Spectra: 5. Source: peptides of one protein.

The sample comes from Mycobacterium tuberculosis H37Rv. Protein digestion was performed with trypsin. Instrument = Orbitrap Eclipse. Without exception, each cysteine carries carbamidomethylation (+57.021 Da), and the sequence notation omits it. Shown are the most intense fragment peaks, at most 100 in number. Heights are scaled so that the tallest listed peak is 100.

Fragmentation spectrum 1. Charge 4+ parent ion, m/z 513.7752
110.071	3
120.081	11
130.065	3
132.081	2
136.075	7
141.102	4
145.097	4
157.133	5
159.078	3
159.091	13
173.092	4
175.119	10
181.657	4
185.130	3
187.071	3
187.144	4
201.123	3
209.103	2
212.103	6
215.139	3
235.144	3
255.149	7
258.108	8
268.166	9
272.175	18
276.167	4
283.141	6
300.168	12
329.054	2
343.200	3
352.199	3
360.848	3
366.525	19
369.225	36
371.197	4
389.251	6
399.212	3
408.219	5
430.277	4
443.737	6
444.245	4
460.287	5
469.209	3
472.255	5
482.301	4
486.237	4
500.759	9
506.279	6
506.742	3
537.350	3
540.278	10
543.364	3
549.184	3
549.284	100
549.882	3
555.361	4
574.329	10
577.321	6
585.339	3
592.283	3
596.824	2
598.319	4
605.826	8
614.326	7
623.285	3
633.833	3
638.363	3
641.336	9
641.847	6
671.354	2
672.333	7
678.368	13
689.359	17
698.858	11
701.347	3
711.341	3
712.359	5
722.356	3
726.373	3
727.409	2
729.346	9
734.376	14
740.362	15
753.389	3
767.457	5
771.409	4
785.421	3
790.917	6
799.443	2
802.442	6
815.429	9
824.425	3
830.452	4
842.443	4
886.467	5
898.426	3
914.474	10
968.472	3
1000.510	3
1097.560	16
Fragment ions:
- 549.284: y10++
- 369.225: y3
- 366.525: y10+++
- 272.175: y2
- 1097.560: y10
- 734.376: y14++
- 159.091: imm. W
- 678.368: y6
- 300.168: int(LW)
- 698.858: y13++
- 540.278: y10-H2O++
- 175.119: y1
- 268.166: b3-H2O
- 641.336: y12++
- 815.429: y7
- 500.759: y9++
- 258.108: int(ADA)
- 605.826: y11++
- 255.149: y2-NH3
- 790.917: y15++
- 577.321: y5
- 283.141: int(PNA)
- 443.737: y8++
- 506.279: y4
- 212.103: int(PN)
- 157.133: int(LA-CO)
- 472.255: b4
- 408.219: y7++
- 886.467: y8
- 173.092: b2
- 842.443: b8
- 771.409: b7
- 486.237: int(WLAD)
- 145.097: a2
- 187.144: int(TL-CO)
- 110.071: imm. H
- 187.071: int(AD)
- 824.425: b8-H2O
- 585.339: b5
- 1000.510: y9
- 185.130: int(LA)
- 592.283: int(PNAHTA)
- 399.212: y7-H2O++
- 215.139: int(TL)
- 638.363: b6-H2O
- 753.389: b7-H2O
- 159.078: int(AD-CO)
- 352.199: y3-NH3
- 209.103: int(AH)
- 596.824: y11-H2O++
Candidate peptides:
#1 ATLWLADALPNAHTAHPPR (99%)
Probably co-isolated: KYDFSVIDNALTR, charge 3, m/z 514.60; its peaks: y2 276.167, y3 389.251, y4 460.287, y5 574.329, y6 689.359, b6 740.362, y7 802.442, b8 968.472

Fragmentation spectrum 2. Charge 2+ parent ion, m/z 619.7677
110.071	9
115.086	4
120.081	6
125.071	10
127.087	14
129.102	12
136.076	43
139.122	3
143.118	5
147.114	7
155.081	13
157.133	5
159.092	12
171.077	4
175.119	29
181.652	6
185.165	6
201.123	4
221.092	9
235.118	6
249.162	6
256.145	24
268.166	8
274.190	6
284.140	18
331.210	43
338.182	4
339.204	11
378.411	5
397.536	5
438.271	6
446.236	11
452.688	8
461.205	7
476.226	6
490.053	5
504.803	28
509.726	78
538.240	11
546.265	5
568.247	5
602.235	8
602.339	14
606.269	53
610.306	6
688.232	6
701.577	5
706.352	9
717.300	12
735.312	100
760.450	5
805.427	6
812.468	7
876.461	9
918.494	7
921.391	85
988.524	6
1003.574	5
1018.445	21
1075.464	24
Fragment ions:
- 735.312: y6
- 921.391: y7
- 509.726: y8++
- 606.269: y5
- 136.076: imm. Y
- 331.210: y3
- 175.119: y1
- 1075.464: y9
- 256.145: int(PW-CO)
- 1018.445: y8
- 284.140: int(PW)
- 127.087: int(GP-CO)
- 155.081: int(GP)
- 159.092: imm. W
- 717.300: y6-H2O
- 446.236: y4
- 538.240: y9++
- 221.092: b2
- 452.688: y7-NH3++
- 461.205: y7++
- 274.190: y2
Candidate peptides:
#1 YGPWECDGVR (99%)

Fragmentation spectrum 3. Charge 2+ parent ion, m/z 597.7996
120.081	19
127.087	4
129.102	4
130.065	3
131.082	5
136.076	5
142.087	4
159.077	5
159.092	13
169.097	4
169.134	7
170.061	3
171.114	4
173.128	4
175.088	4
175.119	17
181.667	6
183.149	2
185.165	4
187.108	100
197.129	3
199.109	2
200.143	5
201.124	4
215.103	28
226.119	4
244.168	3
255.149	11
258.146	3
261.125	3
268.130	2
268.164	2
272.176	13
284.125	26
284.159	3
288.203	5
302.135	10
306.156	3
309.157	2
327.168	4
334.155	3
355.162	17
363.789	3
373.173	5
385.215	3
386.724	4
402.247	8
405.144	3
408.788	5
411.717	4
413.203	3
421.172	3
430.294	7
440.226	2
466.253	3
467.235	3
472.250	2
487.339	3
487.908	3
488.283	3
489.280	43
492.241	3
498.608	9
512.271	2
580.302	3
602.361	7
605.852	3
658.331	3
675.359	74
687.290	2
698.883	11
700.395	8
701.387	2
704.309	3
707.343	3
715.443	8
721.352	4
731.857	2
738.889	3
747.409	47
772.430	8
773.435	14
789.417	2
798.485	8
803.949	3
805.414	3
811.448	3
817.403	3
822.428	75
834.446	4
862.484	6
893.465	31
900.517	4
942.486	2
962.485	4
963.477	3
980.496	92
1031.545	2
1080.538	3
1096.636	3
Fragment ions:
- 187.108: a2
- 980.496: y8
- 822.428: y6
- 675.359: y5
- 489.280: y4
- 893.465: y7
- 215.103: b2
- 284.125: b3-H2O
- 120.081: imm. F
- 175.119: y1
- 355.162: b4-H2O
- 159.092: imm. W
- 302.135: b3
- 402.247: y3
- 373.173: b4
- 131.082: int(SA-CO)
- 288.203: y2
- 159.077: int(SA)
- 962.485: y8-H2O
- 411.717: y6++
- 658.331: y5-NH3
- 258.146: int(VSA)
- 334.155: int(FW)
- 963.477: y8-NH3
- 472.250: y4-NH3
Candidate peptides:
#1 DVSAFWSNLR (99%)

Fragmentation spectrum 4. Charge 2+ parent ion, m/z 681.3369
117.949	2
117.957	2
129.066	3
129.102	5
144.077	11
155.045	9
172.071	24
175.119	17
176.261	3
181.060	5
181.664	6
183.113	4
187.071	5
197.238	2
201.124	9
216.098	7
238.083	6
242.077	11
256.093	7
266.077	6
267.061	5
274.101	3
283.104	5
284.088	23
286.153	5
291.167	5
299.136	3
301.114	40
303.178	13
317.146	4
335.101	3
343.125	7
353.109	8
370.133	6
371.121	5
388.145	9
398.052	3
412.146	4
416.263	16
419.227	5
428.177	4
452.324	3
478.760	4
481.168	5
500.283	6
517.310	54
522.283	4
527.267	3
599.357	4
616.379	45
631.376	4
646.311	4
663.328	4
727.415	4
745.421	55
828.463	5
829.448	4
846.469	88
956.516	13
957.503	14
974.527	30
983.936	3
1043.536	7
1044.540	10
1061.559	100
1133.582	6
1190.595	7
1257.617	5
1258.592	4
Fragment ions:
- 1061.559: y9
- 846.469: y7
- 745.421: y6
- 517.310: y4
- 616.379: y5
- 301.114: b3
- 974.527: y8
- 172.071: b2
- 284.088: b3-NH3
- 175.119: y1
- 416.263: y3
- 957.503: y8-NH3
- 303.178: y2
- 956.516: y8-H2O
- 144.077: a2
- 1044.540: y9-NH3
- 388.145: b4
- 201.124: int(VT)
- 155.045: b2-NH3
- 1190.595: y10
- 216.098: int(SQ)
- 256.093: int(GES-H2O)
- 370.133: b4-H2O
- 500.283: y4-NH3
- 187.071: int(GE)
- 371.121: b4-NH3
- 286.153: y2-NH3
- 283.104: b3-H2O
- 828.463: y7-H2O
- 522.283: y9-H2O++
- 478.760: y8-H2O++
- 183.113: int(VT-H2O)
- 829.448: y7-NH3
- 727.415: y6-H2O
- 599.357: y5-NH3
- 317.146: int(SQT)
- 274.101: int(GES)
- 299.136: int(SQT-H2O)
Candidate peptides:
#1 NGESQTEVTLQR (99%)

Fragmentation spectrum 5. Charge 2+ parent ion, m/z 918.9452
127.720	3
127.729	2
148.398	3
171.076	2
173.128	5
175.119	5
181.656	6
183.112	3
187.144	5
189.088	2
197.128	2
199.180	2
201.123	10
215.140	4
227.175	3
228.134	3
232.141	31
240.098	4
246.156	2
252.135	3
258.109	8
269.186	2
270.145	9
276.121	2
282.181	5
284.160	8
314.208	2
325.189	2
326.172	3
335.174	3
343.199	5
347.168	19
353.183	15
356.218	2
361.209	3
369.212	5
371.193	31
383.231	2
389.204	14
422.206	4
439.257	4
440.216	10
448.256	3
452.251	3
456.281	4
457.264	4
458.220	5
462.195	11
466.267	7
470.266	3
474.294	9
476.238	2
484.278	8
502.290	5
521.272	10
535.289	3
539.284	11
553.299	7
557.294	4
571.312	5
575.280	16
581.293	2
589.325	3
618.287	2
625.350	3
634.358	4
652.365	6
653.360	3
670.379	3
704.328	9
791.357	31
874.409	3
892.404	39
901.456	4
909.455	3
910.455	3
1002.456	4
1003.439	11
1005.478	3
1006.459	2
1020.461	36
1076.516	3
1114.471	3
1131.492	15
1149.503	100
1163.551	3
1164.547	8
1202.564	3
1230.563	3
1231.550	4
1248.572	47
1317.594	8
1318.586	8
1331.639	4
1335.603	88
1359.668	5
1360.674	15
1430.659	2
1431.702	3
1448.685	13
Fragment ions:
- 1149.503: y10
- 1335.603: y12
- 1248.572: y11
- 892.404: y8
- 1020.461: y9
- 791.357: y7
- 371.193: b4-H2O
- 232.141: y2
- 347.168: y3
- 575.280: y5
- 1131.492: y10-H2O
- 389.204: b4
- 1448.685: y13
- 462.195: y4
- 1003.439: y9-NH3
- 201.123: b2
- 474.294: a5
- 704.328: y6
- 270.145: b3-H2O
- 484.278: b5-H2O
- 258.109: int(EQ)
- 1318.586: y12-NH3
- 1317.594: y12-H2O
- 187.144: int(TL-CO)
- 173.128: a2
- 571.312: b6-H2O
- 502.290: b5
- 175.119: y1
- 1002.456: y9-H2O
- 1231.550: y11-NH3
- 215.140: int(TL)
- 240.098: int(EQ-H2O)
- 670.379: b7-H2O
- 589.325: b6
- 183.112: b2-H2O
- 1230.563: y11-H2O
- 361.209: a4
- 197.128: int(TL-H2O)
- 276.121: int(SST)
- 189.088: int(ST)
- 171.076: int(ST-H2O)
Candidate peptides:
#1 LSSTLSVEQTSELDDGR (99%)
Probably co-isolated: AGVM(+15.99)TPVSACASGAEAIAR, charge 2, m/z 917.94; its peaks: b3 228.134, y2 246.156, y10 1005.478, y11 1076.516, y12 1163.551, y14 1359.668

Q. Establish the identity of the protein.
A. Phenolphthiocerol/phthiocerol polyketide synthase subunit E (ppsE, P9WQE1).

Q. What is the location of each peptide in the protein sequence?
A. DVSAFWSNLR (22-31), YGPWECDGVR (409-418), NGESQTEVTLQR (930-941), ATLWLADALPNAHTAHPPR (1220-1238), LSSTLSVEQTSELDDGR (1245-1261).

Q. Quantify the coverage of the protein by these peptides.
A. Sequence coverage: 68/1488 residues, 5%.